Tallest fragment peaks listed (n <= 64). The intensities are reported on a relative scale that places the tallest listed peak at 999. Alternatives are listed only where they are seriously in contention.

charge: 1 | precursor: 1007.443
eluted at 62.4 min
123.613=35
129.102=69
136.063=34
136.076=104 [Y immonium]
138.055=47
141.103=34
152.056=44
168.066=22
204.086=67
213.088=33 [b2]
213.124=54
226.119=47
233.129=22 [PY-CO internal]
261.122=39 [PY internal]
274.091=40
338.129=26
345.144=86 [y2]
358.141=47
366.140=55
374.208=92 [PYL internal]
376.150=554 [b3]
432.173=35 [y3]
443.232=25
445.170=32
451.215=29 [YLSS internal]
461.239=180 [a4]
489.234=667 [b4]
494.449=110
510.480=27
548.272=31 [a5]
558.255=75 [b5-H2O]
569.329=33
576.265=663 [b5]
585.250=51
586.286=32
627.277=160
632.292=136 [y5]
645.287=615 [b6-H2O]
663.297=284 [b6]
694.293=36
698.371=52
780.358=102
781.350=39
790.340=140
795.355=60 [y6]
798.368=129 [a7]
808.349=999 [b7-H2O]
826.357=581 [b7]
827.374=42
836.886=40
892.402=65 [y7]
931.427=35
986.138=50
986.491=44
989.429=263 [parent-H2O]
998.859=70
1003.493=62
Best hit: DPYLSSYY
Conf.: 99%
Mods: none
Explained intensity: 76%
Bonds covered: 7 of 7
Neutral mass: 1006.436 Da
Stretches of unproven order: none

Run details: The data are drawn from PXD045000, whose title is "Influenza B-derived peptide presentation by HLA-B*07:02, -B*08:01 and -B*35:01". Source species: Homo sapiens. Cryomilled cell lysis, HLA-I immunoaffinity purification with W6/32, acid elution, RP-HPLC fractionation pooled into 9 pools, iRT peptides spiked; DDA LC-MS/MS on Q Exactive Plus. Experimental condition: strain: C1R.B*35:01; material: B-lymphoblastoid cells; genotype: transfected with HLA-B*35:01; treatment: uninfected; extract: HLA class I peptides immunopurified with W6/32 antibody; fraction: pool 8. Note that the peptides were measured with no protease digestion.